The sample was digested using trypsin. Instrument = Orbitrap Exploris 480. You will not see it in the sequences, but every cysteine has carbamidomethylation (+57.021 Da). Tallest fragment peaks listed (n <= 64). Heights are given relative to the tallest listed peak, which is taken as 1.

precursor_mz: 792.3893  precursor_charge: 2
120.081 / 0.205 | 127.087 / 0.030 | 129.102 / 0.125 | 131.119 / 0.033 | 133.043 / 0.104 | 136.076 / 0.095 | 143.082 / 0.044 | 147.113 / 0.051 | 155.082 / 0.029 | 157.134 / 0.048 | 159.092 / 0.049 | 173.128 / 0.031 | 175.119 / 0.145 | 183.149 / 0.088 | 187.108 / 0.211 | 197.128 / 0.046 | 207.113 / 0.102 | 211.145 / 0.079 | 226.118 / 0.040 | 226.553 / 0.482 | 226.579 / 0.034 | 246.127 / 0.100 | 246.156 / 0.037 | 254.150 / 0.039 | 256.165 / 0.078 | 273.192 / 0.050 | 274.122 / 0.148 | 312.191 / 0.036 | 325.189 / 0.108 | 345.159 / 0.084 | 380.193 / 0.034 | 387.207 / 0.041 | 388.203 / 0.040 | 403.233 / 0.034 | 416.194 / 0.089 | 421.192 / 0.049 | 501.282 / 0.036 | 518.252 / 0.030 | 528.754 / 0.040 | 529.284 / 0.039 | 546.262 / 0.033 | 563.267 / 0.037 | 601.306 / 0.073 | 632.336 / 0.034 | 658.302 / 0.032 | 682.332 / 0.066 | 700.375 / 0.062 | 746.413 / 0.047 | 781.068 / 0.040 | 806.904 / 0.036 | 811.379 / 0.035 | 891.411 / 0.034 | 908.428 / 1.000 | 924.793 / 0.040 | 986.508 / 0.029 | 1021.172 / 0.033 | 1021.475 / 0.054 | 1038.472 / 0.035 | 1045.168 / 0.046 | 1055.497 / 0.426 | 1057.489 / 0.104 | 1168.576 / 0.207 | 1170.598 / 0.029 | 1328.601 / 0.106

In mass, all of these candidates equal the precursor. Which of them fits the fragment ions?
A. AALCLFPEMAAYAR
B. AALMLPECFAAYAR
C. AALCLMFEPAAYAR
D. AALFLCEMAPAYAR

Best fit: A
Matching b and y ions: 12 for A, 6 for B, 9 for C and 7 for D.

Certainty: near certain, 99%
Fragment matches: {"y8": 908.428, "y9": 1055.497, "y10": 1168.576, "imm(F)": 120.081, "LC internal": 274.122, "y1": 175.119, "y11": 1328.601, "imm(C(cam))": 133.043, "LC-CO internal": 246.127, "imm(Y)": 136.076, "b4": 416.194, "ALC internal": 345.159, "b3": 256.165, "y6": 682.332, "CLF internal": 421.192, "b2": 143.082, "LCL internal": 387.207, "a4": 388.203, "b5": 529.284, "y2": 246.156, "a5": 501.282, "y9-NH3": 1038.472, "y7": 811.379, "y8-NH3": 891.411}